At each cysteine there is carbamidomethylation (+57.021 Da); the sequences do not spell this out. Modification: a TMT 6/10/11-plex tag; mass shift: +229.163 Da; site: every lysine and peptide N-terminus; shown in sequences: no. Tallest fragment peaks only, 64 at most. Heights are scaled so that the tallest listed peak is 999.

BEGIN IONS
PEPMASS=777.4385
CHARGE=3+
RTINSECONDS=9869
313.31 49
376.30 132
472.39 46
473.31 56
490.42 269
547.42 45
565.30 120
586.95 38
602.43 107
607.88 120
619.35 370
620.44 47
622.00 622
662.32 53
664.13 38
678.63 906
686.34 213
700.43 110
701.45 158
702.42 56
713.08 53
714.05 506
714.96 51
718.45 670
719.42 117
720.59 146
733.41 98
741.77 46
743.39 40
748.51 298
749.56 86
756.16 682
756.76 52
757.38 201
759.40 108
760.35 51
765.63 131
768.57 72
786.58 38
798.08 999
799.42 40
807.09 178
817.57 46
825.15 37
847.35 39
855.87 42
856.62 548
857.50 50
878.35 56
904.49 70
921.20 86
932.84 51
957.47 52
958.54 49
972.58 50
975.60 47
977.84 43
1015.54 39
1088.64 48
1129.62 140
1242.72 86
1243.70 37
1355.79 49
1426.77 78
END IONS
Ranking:
1. TMPNILDDIIASVVENK, probability 0.99
PTMs: only the fixed ones
Molecular formula: C97[13C]8H178N22[15N]2O32S
Theoretical neutral mass: 2329.2969 Da
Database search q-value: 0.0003
Source protein: Probable JmjC domain-containing histone demethylation protein 2C (JMJD1C, Q15652)
Order not shown by the fragments: T1-I5, L6-D8
Peak identities: 798.08 b13-18^2, 678.63 b10^2, 718.45 y4, 622.00 b9^2, 856.62 b14^2, 714.05 b11^2, 619.35 y3, 748.51 b12-18^2, 490.42 y2, 807.09 b13^2, 701.45 y4-17, 1129.62 b8, 376.30 y1, 565.30 b8^2, 719.42 y4 iso1, 700.43 y4-18, 602.43 y3-17, 921.20 b15^2, 1242.72 b9, 1426.77 b11, 904.49 y6, 473.31 y2-17, 702.42 y4-17 iso1, 1355.79 b10, 1088.64 y8, 620.44 y3 iso1, 975.60 y7, 472.39 y2-18, 817.57 y5, 799.42 y5-18, 786.58 b5, 1243.70 b9 iso1

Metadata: Sample organism: Homo sapiens. Peptides were produced with trypsin as the protease. Spectra from Orbitrap Fusion Lumos, fragmentation method CID. MS2 resolution: low (0.5 m/z tolerance).